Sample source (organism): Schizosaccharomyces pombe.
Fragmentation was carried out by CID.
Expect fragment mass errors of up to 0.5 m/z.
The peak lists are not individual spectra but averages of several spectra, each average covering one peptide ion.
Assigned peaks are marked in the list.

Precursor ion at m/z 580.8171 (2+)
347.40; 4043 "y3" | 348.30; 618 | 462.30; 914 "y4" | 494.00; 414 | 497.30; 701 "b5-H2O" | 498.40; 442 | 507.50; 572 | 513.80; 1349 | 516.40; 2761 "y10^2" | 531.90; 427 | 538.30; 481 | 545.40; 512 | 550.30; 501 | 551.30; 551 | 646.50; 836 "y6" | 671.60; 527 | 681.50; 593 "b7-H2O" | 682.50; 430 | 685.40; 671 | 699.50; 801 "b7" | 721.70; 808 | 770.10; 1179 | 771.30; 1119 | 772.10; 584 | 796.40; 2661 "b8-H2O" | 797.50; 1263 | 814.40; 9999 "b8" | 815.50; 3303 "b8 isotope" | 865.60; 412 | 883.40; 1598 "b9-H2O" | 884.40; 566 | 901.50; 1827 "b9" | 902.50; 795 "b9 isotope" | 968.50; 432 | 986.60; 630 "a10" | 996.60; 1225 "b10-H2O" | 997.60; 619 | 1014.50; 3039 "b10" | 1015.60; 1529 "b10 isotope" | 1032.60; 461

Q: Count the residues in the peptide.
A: Its length is 11 residues.

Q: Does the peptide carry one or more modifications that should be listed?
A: Nope.

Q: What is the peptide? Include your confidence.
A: {"ESAARAIDSLK": 0.99}

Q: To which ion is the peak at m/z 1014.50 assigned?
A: The peak at m/z 1014.50 is the ion b10, which here means the first 10 residues (ESAARAIDSL), charge 1+.